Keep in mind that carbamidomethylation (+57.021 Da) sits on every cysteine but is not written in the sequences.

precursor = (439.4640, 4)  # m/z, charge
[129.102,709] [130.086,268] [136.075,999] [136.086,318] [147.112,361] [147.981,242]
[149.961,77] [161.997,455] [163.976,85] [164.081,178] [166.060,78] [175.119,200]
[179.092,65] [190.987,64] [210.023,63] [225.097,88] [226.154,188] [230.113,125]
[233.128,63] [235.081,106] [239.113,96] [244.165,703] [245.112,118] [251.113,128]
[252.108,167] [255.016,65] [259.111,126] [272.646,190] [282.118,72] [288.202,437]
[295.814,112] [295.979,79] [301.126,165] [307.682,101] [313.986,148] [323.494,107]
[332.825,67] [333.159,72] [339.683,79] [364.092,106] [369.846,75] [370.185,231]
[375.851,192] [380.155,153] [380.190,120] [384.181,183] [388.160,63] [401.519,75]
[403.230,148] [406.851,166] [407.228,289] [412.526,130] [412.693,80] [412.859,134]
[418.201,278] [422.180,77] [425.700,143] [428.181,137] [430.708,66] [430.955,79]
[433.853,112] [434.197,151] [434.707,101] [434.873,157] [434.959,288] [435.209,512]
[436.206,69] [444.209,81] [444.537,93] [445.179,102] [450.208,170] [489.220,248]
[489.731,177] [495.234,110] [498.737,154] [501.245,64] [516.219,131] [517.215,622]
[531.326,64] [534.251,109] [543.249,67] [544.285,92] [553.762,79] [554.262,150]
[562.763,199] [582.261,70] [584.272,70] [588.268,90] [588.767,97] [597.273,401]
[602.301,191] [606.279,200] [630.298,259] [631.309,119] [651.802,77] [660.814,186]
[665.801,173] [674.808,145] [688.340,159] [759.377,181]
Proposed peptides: {"[Delta:H(2)C(2)]-HSEHIHTQAGSHYPK": 0.90}
Calculated monoisotopic mass: 1753.8285 Da; Matched intensity: 61%; Backbone bonds with an ion: 14 of 14; Protein's organism: Homo sapiens; Observed mass: 1753.827 Da
Peak identities: y1 at 147.112, y2 at 244.165, y3 at 407.228, y4 at 544.285, y4++ at 272.646, y6 at 688.340, y7 at 759.377, y7++ at 380.190, y10+++ at 375.851, b1 at 164.081, b2 at 251.113, b3 at 380.155, b4 at 517.215, b4++ at 259.111, b5 at 630.298, b6++ at 384.181, b7++ at 434.707, b8++ at 498.737, b8+++ at 332.825, b9++ at 534.251, b10++ at 562.763, b11++ at 606.279, b12++ at 674.808, b12+++ at 450.208, y1-H2O at 129.102, y1-NH3 at 130.086, y2-H2O at 226.154, b7-H2O++ at 425.700, b8-H2O++ at 489.731, b10-H2O++ at 553.762, b11-H2O++ at 597.273, b12-H2O++ at 665.801, a1 at 136.086, a4 at 489.220, a5 at 602.301, parent-H2O++++ at 434.959, parent-NH3++++ at 435.209, SH internal at 225.097, TQ internal at 230.113, HT internal at 239.113, GSH internal at 282.118, HY internal at 301.126, SHY internal at 388.160, GSHY internal at 445.179, imm(Y) at 136.075, b8+++ iso1 at 333.159

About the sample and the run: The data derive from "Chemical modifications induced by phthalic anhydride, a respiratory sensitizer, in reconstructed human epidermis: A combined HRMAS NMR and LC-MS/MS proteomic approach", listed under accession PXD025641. The sample material stems from Homo sapiens. Sample details: material: reconstructed human epidermis. The proteins were cleaved with trypsin. The mass spectrometer used for acquisition was Q Exactive HF.